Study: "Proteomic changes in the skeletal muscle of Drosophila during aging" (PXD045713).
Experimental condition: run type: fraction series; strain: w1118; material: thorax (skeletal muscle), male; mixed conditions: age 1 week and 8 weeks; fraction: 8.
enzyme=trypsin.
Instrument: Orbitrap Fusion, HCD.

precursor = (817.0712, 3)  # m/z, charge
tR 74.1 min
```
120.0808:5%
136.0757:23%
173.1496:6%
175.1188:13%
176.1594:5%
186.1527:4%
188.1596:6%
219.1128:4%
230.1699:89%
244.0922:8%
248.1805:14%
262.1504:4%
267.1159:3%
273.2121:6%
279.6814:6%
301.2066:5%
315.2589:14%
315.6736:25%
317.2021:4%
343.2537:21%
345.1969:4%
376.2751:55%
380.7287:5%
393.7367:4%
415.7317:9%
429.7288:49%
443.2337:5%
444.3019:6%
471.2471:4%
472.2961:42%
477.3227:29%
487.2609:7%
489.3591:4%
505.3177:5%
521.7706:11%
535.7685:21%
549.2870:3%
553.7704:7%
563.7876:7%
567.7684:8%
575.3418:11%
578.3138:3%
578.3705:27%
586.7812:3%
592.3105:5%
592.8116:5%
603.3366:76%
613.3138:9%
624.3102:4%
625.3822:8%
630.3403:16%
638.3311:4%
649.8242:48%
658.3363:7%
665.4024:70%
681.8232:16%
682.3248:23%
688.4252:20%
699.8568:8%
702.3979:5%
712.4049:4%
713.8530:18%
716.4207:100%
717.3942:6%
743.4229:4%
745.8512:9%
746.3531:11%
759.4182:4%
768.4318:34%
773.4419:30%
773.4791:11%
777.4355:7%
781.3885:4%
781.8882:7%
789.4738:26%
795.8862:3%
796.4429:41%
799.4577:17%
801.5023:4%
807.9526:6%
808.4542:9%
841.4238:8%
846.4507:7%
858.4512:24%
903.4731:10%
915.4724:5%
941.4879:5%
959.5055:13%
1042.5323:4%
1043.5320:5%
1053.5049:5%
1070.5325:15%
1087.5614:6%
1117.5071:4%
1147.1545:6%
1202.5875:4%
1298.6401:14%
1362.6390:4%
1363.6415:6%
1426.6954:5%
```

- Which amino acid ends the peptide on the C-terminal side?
  K, that is, lysine.

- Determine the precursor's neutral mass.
  With 1.00728 as the proton mass, (m/z − 1.00728) × 3 = 2448.192 Da.

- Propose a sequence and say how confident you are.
  [TMT6plex]-REDLDM[Oxidation]ELDQYMSTTK[TMT6plex] 99%

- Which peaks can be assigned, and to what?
  imm(Y) = 136.0757, intact tag = 230.1699, int. DQ = 244.0922, b3(2+) = 315.6736, y1 = 376.2751, b5(2+) = 429.7288, y6-H2O(2+) = 471.2471, y2 = 477.3227, y7-NH3(2+) = 535.7685, b7(2+) = 567.7684, y3 = 578.3705, b3-NH3 = 613.3138, b8(2+) = 624.3102, b3 = 630.3403, y9-NH3(2+) = 649.8242, y9(2+) = 658.3363, y4 = 665.4024, b9(2+) = 681.8232, b9(2+) isotope = 682.3248, y10-H2O(2+) = 713.8530, b4 = 743.4229, b10(2+) = 745.8512, b10(2+) isotope = 746.3531, y5 = 796.4429, b5-NH3 = 841.4238, b5 = 858.4512, y6-H2O = 941.4879, y6 = 959.5055, y7-NH3 = 1070.5325, y7 = 1087.5614, b7-NH3 = 1117.5071, y8 = 1202.5875, y9-NH3 = 1298.6401, b9 = 1362.6390, b9 isotope = 1363.6415, y10-H2O = 1426.6954

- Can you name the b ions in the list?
  b3, b4, b5, b7, b8, b9 and b10.